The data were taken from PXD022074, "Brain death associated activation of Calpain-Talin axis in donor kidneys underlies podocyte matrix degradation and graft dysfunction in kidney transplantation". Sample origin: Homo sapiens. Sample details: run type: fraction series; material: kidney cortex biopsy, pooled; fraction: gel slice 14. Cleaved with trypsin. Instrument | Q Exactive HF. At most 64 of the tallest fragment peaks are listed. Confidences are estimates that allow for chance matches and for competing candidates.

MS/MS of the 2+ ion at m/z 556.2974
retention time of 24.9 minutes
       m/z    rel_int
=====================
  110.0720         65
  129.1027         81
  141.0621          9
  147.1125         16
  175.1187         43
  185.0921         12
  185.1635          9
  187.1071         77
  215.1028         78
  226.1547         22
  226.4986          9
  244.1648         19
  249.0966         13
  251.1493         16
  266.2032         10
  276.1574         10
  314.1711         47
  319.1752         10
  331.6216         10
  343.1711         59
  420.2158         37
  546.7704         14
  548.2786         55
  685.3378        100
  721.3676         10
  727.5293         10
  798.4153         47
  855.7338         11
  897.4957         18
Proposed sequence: DVVLHQTSGR
ID confidence: 0.99
Modifications: none | Elemental formula: C46H78N16O16 | Monoisotopic mass: 1110.5782 Da | Share of listed intensity explained: 71% | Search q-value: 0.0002 | From protein: KICSTOR complex protein ITFG2 (ITFG2, Q969R8) | Organism: Homo sapiens
What each peak is:
110.0720,Imm-H
175.1187,y1
187.1071,a2
215.1028,b2
251.1493,internal LH
314.1711,b3
319.1752,y3
343.1711,y6^2
420.2158,y4
548.2786,y5
685.3378,y6
798.4153,y7
897.4957,y8